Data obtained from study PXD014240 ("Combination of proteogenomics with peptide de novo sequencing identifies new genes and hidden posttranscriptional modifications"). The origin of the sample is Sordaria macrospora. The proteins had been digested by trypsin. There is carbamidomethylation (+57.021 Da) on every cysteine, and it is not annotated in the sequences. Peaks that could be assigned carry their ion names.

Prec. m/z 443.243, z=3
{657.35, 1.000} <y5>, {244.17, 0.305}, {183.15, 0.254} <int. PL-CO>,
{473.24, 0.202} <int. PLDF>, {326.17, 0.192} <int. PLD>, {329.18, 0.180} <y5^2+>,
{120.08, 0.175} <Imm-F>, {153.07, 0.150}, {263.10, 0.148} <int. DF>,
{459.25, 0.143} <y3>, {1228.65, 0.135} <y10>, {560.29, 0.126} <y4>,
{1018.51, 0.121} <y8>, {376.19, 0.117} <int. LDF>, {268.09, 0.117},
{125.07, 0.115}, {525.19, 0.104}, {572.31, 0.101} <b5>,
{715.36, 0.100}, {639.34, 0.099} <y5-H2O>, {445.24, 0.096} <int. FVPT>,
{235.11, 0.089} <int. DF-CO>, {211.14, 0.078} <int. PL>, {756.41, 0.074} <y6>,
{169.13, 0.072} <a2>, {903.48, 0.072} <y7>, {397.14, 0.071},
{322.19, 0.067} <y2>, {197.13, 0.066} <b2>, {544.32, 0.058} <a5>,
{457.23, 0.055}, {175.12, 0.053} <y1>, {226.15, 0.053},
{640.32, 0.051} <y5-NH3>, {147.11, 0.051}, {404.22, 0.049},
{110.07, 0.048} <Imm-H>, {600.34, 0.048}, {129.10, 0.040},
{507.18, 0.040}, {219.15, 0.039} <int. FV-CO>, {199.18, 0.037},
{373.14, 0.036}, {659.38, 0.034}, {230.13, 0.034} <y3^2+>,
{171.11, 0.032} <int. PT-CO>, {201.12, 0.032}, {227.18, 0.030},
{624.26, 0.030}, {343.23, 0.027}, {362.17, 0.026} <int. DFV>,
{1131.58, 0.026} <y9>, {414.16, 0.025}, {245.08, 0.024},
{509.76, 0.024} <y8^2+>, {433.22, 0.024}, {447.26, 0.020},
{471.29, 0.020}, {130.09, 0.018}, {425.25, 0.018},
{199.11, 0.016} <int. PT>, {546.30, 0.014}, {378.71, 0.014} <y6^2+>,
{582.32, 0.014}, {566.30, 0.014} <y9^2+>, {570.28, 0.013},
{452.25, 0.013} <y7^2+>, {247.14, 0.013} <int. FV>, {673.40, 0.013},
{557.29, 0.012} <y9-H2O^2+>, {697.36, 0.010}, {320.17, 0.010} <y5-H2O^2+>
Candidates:
- VPLDFVPTHFR - very strong, 99%
Elemental formula: C64H94N16O15 | Intensity explained: 70% | Bond coverage: 10 of 10 | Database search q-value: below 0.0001 | Neutral mass: 1326.707 Da | Order not fixed by the main ion series: none